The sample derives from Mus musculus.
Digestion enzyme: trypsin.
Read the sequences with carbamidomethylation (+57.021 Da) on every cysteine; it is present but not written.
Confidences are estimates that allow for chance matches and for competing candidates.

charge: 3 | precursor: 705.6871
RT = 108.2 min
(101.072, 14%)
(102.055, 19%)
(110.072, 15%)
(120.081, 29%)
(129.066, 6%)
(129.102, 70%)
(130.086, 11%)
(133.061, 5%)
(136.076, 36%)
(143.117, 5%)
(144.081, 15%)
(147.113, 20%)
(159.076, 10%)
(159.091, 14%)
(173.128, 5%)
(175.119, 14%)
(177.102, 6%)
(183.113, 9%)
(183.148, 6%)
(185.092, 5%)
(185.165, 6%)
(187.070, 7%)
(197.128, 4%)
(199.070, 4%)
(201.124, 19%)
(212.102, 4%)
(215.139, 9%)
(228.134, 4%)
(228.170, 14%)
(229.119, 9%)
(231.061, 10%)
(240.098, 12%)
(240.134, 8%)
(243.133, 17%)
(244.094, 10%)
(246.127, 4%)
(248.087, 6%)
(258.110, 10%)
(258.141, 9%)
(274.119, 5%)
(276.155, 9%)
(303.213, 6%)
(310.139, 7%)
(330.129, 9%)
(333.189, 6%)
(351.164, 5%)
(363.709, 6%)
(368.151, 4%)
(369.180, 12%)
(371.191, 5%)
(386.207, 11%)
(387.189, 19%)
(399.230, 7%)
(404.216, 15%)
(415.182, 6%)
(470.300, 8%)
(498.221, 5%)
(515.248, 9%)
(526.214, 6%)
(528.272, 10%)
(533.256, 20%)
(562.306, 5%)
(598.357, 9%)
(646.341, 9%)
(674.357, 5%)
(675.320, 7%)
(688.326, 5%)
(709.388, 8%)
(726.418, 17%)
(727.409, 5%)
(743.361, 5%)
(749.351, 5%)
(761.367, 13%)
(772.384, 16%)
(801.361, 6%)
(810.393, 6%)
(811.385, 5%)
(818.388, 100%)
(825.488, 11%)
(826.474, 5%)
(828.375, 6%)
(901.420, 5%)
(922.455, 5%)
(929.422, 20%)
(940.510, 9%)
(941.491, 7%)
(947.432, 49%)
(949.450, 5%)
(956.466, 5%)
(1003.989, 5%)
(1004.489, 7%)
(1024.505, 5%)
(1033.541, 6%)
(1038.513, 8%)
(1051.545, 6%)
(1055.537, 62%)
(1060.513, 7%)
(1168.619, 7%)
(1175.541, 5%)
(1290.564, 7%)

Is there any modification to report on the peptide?
Yes, report formylation on S13.

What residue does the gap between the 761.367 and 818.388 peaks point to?
The difference is 57.021, which corresponds to glycine (G), residue mass 57.021.

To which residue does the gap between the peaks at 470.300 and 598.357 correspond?
Delta = 128.057; match: glutamine (Q) (residue mass 128.059).

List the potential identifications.
VKLEQQVDDLEGS(+27.99)LEQEK
Confidence in the match: 0.90

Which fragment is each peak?
immonium Q	101.07
immonium E	102.06
y1-H2O	129.10
y1-NH3	130.09
y1	147.11
internal EG-CO	159.08
internal EG	187.07
internal DL-CO	201.12
internal LE-CO	215.14
internal QV	228.13
b2	228.17
internal DL	229.12
internal DD	231.06
internal EQ-H2O	240.10
internal LE	243.13
internal EQ	258.11
y2	276.16
internal VDD	330.13
b6++	363.71
internal LEQ	371.19
y3-H2O	386.21
y3-NH3	387.19
y3	404.22
internal DLEG	415.18
b4	470.30
y4-H2O	515.25
b9++	528.27
y4	533.26
b5	598.36
y5	646.34
b6-NH3	709.39
b6	726.42
y6-H2O	743.36
y6	761.37
y7-NH3	801.36
y7	818.39
b7	825.49
y8-H2O	929.42
b8	940.51
y8	947.43
b9-NH3	1038.51
b9	1055.54
y9	1060.51
b10	1168.62
y10	1175.54
y11	1290.56